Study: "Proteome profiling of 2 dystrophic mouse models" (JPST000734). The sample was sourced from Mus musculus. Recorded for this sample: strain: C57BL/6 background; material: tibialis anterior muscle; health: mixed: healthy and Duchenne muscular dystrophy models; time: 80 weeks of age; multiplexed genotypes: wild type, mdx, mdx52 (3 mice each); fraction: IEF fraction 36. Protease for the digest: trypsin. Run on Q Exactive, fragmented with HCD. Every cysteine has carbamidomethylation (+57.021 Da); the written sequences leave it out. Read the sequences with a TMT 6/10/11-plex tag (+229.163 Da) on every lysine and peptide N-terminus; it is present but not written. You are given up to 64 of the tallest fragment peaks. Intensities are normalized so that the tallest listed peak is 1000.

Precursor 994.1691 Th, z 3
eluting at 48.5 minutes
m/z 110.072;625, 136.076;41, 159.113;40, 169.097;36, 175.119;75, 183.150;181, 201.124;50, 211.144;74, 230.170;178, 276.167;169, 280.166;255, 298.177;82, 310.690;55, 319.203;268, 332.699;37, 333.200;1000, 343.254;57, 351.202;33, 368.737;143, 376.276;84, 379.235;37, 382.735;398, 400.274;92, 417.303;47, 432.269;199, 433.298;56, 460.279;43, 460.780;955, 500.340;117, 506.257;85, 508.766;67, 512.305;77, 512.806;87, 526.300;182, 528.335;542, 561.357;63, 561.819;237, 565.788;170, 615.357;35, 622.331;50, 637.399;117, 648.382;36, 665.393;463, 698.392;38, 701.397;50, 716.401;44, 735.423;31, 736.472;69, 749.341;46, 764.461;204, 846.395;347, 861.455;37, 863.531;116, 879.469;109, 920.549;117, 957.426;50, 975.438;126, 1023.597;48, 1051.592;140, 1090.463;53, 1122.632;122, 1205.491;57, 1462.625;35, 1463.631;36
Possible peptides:
1. LGQHVVGMAPLSVGSLDDEPGGETETR - confident
Mods: only the fixed ones | Molecular formula: C123[13C]4H207N34[15N]O45S | Intensity explained: 82% | Species: Mus musculus | Observed mass: 2979.485 Da
Assigned peaks:
110.072  imm(H)
169.097  int. AP
175.119  y1
183.150  int. PL-CO
201.124  int. LS
211.144  int. PL
230.170  cleaved tag
276.167  y2
280.166  int. PLS-H2O
298.177  int. PLS
333.200  b4++
343.254  b1
382.735  b5++
400.274  b2
432.269  b6++
460.780  b7++
500.340  a3
506.257  y4
526.300  b8++
528.335  b3
561.819  b9++
637.399  a4
665.393  b4
701.397  b12-H2O++
736.472  a5
749.341  y7
764.461  b5
846.395  y8
863.531  b6
920.549  b7
957.426  y9-H2O
975.438  y9
1023.597  a8
1051.592  b8
1090.463  y10
1122.632  b9
1205.491  y11
1462.625  y14
1463.631  y14 isotope